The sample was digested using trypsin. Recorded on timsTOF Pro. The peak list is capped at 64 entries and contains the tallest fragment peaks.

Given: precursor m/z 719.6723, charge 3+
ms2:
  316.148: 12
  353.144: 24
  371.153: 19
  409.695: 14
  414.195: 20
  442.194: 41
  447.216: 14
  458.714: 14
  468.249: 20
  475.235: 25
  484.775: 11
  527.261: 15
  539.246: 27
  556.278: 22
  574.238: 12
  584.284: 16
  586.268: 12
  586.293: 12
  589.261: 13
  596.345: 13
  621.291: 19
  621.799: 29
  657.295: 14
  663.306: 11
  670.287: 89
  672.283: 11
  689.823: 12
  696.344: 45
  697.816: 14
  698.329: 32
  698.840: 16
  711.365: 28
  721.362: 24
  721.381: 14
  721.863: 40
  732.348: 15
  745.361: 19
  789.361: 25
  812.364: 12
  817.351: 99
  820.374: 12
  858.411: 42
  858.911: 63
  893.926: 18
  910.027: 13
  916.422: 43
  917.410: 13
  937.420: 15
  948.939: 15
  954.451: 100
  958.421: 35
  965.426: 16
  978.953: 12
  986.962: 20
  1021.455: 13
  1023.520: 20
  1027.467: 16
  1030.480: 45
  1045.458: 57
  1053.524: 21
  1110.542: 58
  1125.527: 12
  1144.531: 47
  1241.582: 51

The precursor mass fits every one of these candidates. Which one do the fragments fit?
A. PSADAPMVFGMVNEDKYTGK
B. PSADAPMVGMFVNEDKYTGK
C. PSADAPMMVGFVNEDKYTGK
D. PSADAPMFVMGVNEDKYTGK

Choose D, PSADAPMFVMGVNEDKYTGK. A count of matched b and y ions gives 17 for A, 14 for B, 14 for C and 19 for D.

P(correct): 0.99
Interpreted peaks: b4-H2O at 353.144; b4 at 371.153; a5 at 414.195; b5 at 442.194; y4 at 468.249; int. PMFV at 475.235; y9 2+ at 527.261; b6 at 539.246; y5 at 596.345; y11 2+ at 621.291; y11 2+ isotope at 621.799; b7 at 670.287; y6 at 711.365; a8 at 789.361; b8 at 817.351; y15 2+ at 858.411; y15 2+ isotope at 858.911; y16 2+ at 893.926; b9 at 916.422; y8-NH3 at 937.420; y8 at 954.451; y18 2+ at 986.962; y19-H2O 2+ at 1021.455; y19 2+ at 1030.480; y9 at 1053.524; y10 at 1110.542; y11 at 1241.582